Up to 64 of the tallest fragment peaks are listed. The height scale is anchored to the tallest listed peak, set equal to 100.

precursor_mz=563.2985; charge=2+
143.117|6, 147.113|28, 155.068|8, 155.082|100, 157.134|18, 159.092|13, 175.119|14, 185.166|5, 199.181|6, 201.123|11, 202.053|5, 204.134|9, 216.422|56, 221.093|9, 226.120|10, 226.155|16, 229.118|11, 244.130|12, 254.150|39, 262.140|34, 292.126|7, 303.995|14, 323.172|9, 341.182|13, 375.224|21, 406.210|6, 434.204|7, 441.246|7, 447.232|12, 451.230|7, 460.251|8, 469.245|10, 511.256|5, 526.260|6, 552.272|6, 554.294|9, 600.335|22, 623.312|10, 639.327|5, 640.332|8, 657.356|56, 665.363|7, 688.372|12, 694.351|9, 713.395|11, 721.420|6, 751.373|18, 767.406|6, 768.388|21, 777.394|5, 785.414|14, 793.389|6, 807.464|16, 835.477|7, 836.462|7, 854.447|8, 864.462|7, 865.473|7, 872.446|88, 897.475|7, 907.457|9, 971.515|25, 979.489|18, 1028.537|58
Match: PGVSQGPQIDK
Posterior probability: 99%
Mods: none | Molecular formula: C48H80N14O17 | Calculated mass: 1124.5826 Da | Precursor mass error: -0.1 ppm | Explained intensity: 68% | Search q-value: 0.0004 | Protein: Aldehyde dehydrogenase 1A1 (ALDH1A1, P48644) | Protein positions: 338-348 | Protein's organism: Bos taurus | Neutral mass: 1124.582 Da | Specificity: one end was not made by the enzyme | Residues the ladder does not order: none
Peak identities: 155.08: b2+ | 872.45: y8+ | 1028.54: y10+ | 657.36: y6+ | 254.15: b3+ | 262.14: y2+ | 147.11: y1+ | 971.52: y9+ | 600.34: y5+ | 768.39: y7-NH3+ | 375.22: y3+ | 979.49: b10+ | 751.37: b8+ | 226.16: a3+ | 785.41: y7+ | 341.18: b4+ | 244.13: y2-H2O+ | 229.12: int ID | 201.12: int ID-CO | 469.25: b5+ | 623.31: b7+ | 226.12: int PQ | 554.29: precursor-H2O++ | 323.17: b4-H2O+ | 640.33: y6-NH3+ | 836.46: a9+ | 441.25: a5+ | 451.23: b5-H2O+ | 864.46: b9+ | 767.41: y7-H2O+ | 526.26: b6+

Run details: Organism(s): Bos taurus. Recorded for this sample: material: testes parenchyma. For digestion, trypsin was used. Instrument = Q Exactive; fragmentation = HCD.